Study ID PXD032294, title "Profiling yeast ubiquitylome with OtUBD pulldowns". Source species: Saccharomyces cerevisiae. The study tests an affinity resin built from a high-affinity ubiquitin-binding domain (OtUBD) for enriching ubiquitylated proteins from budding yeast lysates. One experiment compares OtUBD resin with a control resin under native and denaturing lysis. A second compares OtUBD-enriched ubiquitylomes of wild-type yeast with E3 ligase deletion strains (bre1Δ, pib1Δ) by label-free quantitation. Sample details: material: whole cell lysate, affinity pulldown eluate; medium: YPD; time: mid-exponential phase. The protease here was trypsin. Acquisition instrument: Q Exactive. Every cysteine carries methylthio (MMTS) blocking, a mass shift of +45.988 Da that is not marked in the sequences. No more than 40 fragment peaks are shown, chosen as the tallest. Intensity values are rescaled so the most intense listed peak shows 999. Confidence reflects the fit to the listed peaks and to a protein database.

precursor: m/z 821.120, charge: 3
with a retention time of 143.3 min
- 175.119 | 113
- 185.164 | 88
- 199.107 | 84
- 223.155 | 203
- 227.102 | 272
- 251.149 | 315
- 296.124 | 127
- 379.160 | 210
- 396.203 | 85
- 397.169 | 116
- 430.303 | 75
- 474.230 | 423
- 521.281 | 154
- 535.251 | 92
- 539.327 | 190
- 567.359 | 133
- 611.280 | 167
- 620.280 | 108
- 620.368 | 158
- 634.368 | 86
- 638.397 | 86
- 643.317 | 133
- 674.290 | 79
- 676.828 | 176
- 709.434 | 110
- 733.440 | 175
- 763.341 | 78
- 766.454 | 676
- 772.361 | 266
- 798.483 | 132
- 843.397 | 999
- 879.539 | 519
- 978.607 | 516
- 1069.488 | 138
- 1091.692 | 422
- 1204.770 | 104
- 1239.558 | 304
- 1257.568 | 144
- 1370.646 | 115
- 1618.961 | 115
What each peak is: y(4) (430.303); y(5) (567.359); y(6) (638.397); y(7) (709.434); y(8) (766.454); y(9) (879.539); y(10) (978.607); y(11) (1091.692); y(12) (1204.770); y(16) (1618.961); b(2) (251.149); b(6) (643.317); b(7) (772.361); b(8) (843.397); b(10) (1069.488); b(10)++ (535.251); b(12) (1257.568); b(13) (1370.646); b(3)-H2O (396.203); b(12)-H2O (1239.558); b(12)-H2O++ (620.280); b(13)-H2O++ (676.828); a(2) (223.155); internal PE-CO (199.107); internal PE (227.102)
Suggested sequence: HLYSAAEAPESTILVIGAAHALVK - 0.99
PTMs: none; Intensity explained: 73%; Bonds covered: 14 of 23; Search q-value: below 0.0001; Protein: Endoplasmic reticulum transmembrane helix translocase (SPF1, P39986); Neutral mass: 2460.338 Da; Order not fixed by the main ion series: H1-L2, Y3-A6, P9-E10, S11-T12, A21-K24